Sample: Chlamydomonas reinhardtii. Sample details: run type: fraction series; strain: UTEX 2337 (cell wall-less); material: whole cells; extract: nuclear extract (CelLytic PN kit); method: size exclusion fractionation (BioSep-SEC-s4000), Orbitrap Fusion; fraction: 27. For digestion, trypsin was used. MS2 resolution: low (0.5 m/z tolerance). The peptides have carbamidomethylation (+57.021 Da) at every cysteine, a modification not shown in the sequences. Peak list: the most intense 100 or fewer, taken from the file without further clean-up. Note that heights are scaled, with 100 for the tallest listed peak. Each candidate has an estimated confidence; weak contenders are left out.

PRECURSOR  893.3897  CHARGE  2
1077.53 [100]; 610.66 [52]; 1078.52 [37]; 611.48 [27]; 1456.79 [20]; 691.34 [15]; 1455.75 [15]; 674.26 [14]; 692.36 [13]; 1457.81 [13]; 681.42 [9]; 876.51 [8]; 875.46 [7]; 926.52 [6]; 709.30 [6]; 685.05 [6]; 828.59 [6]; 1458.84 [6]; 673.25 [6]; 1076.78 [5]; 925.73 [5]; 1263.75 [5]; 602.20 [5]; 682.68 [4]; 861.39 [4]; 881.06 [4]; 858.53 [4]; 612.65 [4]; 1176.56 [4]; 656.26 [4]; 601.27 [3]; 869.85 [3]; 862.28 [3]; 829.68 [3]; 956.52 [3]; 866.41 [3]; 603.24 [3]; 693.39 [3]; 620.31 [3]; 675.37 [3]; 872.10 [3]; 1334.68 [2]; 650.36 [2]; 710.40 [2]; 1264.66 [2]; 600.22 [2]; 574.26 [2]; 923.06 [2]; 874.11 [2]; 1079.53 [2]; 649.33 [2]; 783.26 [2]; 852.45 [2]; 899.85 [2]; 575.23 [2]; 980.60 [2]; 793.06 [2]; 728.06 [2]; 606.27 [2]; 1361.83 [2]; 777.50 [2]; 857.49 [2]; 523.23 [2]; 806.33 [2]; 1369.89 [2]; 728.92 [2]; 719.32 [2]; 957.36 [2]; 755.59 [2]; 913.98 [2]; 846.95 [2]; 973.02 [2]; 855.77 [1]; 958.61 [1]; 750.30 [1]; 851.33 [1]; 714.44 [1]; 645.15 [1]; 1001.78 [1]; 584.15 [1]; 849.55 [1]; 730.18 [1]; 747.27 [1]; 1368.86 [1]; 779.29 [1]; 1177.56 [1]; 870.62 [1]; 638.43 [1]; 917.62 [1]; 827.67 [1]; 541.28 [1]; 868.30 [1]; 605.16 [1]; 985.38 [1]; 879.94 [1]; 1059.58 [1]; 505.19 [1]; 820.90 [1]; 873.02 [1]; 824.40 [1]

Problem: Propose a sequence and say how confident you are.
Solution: SNSYASVPGGSSEADMAR (almost certain, 99%)

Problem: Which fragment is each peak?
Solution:
ion	m/z
y8	866.41
y11	1077.53
y12	1176.56
y13	1263.75
y14	1334.68
b6	610.66
b7	709.30
y6-H2O	674.26
b7-H2O	691.34
a7	681.42
b6 isotope	611.48
b7 isotope	710.40
y11 isotope	1078.52
y12 isotope	1177.56
y13 isotope	1264.66